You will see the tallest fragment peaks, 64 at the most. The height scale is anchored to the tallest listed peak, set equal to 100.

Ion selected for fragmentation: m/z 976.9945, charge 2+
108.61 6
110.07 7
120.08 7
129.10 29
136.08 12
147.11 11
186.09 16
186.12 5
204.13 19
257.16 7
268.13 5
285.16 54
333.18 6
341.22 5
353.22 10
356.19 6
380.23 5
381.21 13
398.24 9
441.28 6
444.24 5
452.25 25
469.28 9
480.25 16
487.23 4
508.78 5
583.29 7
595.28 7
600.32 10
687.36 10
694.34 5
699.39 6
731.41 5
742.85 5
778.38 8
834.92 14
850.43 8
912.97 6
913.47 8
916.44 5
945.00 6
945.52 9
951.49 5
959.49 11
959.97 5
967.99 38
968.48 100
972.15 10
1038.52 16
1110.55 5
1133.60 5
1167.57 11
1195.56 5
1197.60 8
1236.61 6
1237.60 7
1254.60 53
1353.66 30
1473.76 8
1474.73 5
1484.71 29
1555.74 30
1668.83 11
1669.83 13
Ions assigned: y1 (147.11) | y2 (204.13) | y3 (333.18) | y4 (480.25) | y5 (595.28) | y6 (694.34) | y8 (951.49) | y9 (1038.52) | y10 (1167.57) | y11 (1254.60) | y12 (1353.66) | y13 (1484.71) | y14 (1555.74) | y14(2+) (778.38) | y15 (1668.83) | y15(2+) (834.92) | y17(2+) (912.97) | b2 (186.09) | b3 (285.16) | b4 (398.24) | b5 (469.28) | b6 (600.32) | b7 (699.39) | y1-H2O (129.10) | y2-H2O (186.12) | b3-NH3 (268.13) | b4-H2O (380.23) | b4-NH3 (381.21) | b5-NH3 (452.25) | b6-NH3 (583.29) | a3 (257.16) | a5 (441.28) | p-H2O(2+) (967.99) | p-NH3(2+) (968.48) | internal GVIA (341.22) | imm(F) (120.08) | y17(2+) M+1 (913.47) | y15 M+1 (1669.83)
Leading candidate: QGVIAMVSESTRVDFEGK (prob. 0.99)
Modifications: none; Molecular formula: C83H137N23O29S; Bonds covered: 16 of 17; Protein's organism: Methanococcus maripaludis; Order not fixed by the main ion series: T11-R12

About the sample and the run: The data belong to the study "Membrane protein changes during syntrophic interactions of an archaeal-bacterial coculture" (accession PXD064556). Species listed for the study: Nitratidesulfovibrio vulgaris str. Hildenborough and Methanococcus maripaludis S2. Experimental condition: treatment: monoculture; material: whole cells; medium: CCMA medium, anaerobic, 37 °C; time: stationary phase. The digestion used trypsin. Acquisition details: instrument Orbitrap Exploris 480, fragmentation HCD.